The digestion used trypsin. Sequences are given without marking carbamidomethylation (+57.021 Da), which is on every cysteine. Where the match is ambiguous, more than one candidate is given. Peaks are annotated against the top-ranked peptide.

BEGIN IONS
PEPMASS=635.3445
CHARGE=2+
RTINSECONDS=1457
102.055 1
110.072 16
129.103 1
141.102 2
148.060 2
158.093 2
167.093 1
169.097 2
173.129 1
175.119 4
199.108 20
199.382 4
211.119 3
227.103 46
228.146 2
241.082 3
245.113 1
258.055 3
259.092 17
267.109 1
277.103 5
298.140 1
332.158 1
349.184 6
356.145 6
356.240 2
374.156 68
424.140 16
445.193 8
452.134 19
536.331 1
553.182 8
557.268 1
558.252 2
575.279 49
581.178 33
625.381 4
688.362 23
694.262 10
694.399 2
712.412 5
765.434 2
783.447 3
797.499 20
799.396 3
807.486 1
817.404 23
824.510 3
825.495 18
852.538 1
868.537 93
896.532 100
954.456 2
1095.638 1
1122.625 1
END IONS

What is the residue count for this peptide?
It has 12 residues.

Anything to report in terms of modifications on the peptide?
No modifications to list.

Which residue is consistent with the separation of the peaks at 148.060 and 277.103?
The residue mass of glutamate (E) is 129.043, which matches the gap of 129.043.

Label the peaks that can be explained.
m/z 148.060: y(1)
m/z 277.103: y(2)
m/z 374.156: y(3)
m/z 445.193: y(4)
m/z 228.146: b(2)
m/z 356.240: b(3)
m/z 625.381: b(6)
m/z 712.412: b(7)
m/z 825.495: b(8)
m/z 896.532: b(9)
m/z 1122.625: b(11)
m/z 259.092: y(2)-H2O
m/z 356.145: y(3)-H2O
m/z 211.119: b(2)-NH3
m/z 536.331: b(5)-H2O
m/z 694.399: b(7)-H2O
m/z 807.486: b(8)-H2O
m/z 797.499: a(8)
m/z 868.537: a(9)
m/z 141.102: AP-CO internal
m/z 169.097: AP internal
m/z 199.108: PT internal
m/z 227.103: PE internal
m/z 298.140: APE internal
m/z 102.055: imm(E)

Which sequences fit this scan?
1. ARKPTASLAPEE 99%

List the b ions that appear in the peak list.
b2, b3, b6, b7, b8, b9 and b11.

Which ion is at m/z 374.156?
The ion at m/z 374.156 is y(3), corresponding to the last 3 residues (PEE), charge 1+.

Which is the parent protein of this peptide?
Paramyosin (A0A3Q0KIP4), residues 1934 to 1945; number of other genes with the same peptide: 1.

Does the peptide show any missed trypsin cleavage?
1 missed: after R2.